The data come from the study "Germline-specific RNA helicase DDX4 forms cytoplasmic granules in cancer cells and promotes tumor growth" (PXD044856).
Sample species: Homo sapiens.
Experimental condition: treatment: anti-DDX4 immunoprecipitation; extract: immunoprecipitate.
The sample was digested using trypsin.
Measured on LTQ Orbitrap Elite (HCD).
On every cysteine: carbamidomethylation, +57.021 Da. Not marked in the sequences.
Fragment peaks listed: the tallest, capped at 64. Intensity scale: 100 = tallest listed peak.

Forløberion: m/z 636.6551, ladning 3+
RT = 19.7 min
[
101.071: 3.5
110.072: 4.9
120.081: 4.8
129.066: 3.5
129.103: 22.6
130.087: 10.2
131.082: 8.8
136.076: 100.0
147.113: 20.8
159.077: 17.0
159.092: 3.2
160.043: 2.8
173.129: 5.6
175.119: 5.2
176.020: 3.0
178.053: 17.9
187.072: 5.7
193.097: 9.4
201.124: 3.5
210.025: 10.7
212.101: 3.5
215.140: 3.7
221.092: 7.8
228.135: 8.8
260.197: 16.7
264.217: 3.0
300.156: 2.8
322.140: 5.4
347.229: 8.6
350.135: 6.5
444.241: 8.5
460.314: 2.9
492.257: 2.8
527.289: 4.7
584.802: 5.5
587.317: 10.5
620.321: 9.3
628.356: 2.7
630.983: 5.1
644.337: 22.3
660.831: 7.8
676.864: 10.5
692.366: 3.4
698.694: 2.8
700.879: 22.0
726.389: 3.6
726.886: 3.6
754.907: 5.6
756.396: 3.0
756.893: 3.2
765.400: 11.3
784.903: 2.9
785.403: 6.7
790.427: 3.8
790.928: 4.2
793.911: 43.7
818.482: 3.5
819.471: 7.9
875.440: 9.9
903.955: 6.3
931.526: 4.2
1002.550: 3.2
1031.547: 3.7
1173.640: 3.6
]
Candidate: TGYGELNGNAGEREISLK
Confidence in the match: very high, 99%
Competing matches: none
Modified residues: none
Molecular formula: C80H130N24O30
Mass error: +2.6 ppm
From protein: FMR1-interacting protein NUFIP2 (NUFIP2, Q7Z417)
Location: 92-109
Protein's organism: Homo sapiens
Observed mass: 1906.943 Da
Explained peaks:
Imm-Y 136.08
y15++ 793.91
y1-H2O 129.10
y12++ 644.34
y13++ 700.88
y1 147.11
b2 159.08
y2 260.20
y14++ 765.40
y11++ 587.32
y1-NH3 130.09
y16++ 875.44
internal GY-CO 193.10
a2 131.08
internal LN 228.14
y3 347.23
internal GY 221.09
y15-NH3++ 785.40
internal YGE 350.14
y17++ 903.96
internal GE 187.07
internal IS-CO 173.13
b3 322.14
precursor-NH3+++ 630.98
y8 931.53
internal AG-CO 101.07
internal AG 129.07
internal IS 201.12
y13-NH3++ 692.37
y9 1002.55
y14-NH3++ 756.89
y14-H2O++ 756.40
y15-H2O++ 784.90
y4 460.31
internal GEL 300.16